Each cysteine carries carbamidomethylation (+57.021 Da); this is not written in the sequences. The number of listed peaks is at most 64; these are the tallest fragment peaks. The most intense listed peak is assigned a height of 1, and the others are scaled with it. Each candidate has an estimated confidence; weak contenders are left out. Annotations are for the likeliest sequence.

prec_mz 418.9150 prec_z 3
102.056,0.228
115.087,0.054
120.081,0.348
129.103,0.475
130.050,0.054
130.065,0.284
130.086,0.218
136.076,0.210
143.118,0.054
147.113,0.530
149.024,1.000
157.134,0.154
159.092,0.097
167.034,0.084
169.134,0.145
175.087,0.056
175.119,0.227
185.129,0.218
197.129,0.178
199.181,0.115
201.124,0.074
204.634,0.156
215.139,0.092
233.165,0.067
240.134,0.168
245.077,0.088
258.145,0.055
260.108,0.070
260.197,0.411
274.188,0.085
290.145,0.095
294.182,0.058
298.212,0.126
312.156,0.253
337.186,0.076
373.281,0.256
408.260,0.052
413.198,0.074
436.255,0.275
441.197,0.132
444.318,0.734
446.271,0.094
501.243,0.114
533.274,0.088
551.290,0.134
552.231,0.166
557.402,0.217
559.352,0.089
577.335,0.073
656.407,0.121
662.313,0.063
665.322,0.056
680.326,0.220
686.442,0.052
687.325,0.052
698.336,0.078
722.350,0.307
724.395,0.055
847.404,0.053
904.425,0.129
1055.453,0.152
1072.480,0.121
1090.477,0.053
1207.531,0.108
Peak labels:
ion	m/z
a1	102.06
y1-H2O	129.10
y1-NH3	130.09
y1	147.11
b2-H2O	240.13
b2	258.15
y2	260.20
internal LAL	298.21
internal PVD	312.16
b3-H2O	337.19
y3	373.28
b4-H2O	436.26
internal PVDE	441.20
y4	444.32
y5	557.40
b6-H2O	680.33
y6	686.44
b6	698.34
Sequence: EKPVDELALIK (near certain)
Molecular formula: C57H99N13O18; Monoisotopic mass: 1253.7231 Da; Mass error: +0.1 ppm; Intensity explained: 42%; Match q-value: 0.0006; Protein: Uncharacterized protein (Tb11.1380, Q4FKA8)

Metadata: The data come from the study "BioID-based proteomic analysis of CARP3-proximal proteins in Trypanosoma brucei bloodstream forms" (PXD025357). Sample origin: Trypanosoma brucei. The sample: material: cells; time: bloodstream form. Digestion protease: trypsin. The instrument used was Q Exactive. The peak lists were processed by MaxQuant, which moves fragments of known charge to their 1+ m/z.